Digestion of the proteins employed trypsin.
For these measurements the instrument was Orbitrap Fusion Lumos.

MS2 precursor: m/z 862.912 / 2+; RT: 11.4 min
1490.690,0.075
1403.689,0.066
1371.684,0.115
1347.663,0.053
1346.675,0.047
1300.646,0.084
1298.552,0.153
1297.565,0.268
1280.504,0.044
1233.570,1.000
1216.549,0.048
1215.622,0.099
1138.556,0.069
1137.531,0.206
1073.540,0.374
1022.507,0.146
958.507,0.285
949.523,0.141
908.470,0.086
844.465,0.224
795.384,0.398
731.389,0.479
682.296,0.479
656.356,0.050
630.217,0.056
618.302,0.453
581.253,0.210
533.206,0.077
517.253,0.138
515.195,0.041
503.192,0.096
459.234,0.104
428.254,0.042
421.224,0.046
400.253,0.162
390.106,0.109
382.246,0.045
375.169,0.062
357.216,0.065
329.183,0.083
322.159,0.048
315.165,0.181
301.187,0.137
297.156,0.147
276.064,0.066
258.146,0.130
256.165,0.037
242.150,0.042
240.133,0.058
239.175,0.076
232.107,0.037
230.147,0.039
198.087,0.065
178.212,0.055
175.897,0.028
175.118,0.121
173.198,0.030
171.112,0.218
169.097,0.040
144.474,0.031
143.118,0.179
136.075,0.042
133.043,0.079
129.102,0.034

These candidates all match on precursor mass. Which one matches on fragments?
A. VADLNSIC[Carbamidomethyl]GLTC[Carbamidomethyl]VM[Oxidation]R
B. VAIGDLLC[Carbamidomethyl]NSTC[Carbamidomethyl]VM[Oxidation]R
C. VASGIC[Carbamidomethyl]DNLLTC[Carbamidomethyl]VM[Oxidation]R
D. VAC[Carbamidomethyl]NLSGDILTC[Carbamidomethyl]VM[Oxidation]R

C
Ion types: b and y; matched: 8 for A, 7 for B, 15 for C and 9 for D.

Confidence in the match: firm
Assignments: 1233.570 -> y10-CH4SO, 682.296 -> y5, 731.389 -> y6-CH4SO, 618.302 -> y5-CH4SO, 795.384 -> y6, 1073.540 -> y9-CH4SO, 958.507 -> y8-CH4SO, 1297.565 -> y10, 844.465 -> y7-CH4SO, 171.112 -> b2, 581.253 -> y4, 1137.531 -> y9, 315.165 -> b4, 143.118 -> a2, 400.253 -> a5, 297.156 -> b4-H2O, 1022.507 -> y8, 517.253 -> y4-CH4SO, 258.146 -> b3, 175.118 -> y1, 390.106 -> int. C[Carbamidomethyl]DN, 503.192 -> int. IC[Carbamidomethyl]DN, 908.470 -> y7, 329.183 -> int. ASGI, 133.043 -> C(cam) immonium, 1403.689 -> b13, 375.169 -> int. LTC[Carbamidomethyl], 240.133 -> b3-H2O, 322.159 -> y2, 421.224 -> y3, 428.254 -> b5, 230.147 -> a3
Probable second peptide in the scan: AALVAGMYPNLVHVDR, charge 2, m/z 863.46; its peaks: 256.165 -> b3, 949.523 -> y8, 1300.646 -> y11, 1371.684 -> y12